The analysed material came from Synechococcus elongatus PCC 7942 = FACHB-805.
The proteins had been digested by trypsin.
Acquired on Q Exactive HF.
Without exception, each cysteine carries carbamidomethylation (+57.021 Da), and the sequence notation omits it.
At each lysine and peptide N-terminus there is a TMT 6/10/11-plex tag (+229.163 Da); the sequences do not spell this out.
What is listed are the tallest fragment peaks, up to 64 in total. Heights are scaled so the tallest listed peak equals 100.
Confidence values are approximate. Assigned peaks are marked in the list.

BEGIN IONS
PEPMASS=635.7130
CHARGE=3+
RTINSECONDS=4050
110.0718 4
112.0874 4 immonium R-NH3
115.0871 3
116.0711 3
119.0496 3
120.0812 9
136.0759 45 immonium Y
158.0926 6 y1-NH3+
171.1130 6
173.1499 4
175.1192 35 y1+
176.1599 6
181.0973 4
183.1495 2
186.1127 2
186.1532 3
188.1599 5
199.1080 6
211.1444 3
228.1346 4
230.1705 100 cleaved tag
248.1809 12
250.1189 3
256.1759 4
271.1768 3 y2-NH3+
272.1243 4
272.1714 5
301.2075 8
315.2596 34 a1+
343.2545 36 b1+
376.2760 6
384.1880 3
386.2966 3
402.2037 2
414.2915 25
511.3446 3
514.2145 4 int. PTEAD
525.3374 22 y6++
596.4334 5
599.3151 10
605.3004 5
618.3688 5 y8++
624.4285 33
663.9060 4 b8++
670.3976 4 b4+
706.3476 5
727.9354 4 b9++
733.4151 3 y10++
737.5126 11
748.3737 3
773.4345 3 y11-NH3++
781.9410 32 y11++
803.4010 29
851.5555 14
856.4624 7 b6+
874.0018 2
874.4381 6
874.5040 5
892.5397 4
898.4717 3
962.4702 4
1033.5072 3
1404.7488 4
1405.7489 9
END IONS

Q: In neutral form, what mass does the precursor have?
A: Using (m/z − 1.00728) × 3, the mass is 1904.117 Da.

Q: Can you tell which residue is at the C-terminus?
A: Arginine, symbol R.

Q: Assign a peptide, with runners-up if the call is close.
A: IPTEADLKQYLR
Match confidence: 0.99
Further peaks fit a co-eluting peptide: LM[Oxidation]EEVDAYIPTPER, charge 3, m/z 636.66; its peaks: 599.3151 y5+ | 748.3737 b4+ | 962.4702 b6+ | 1033.5072 b7+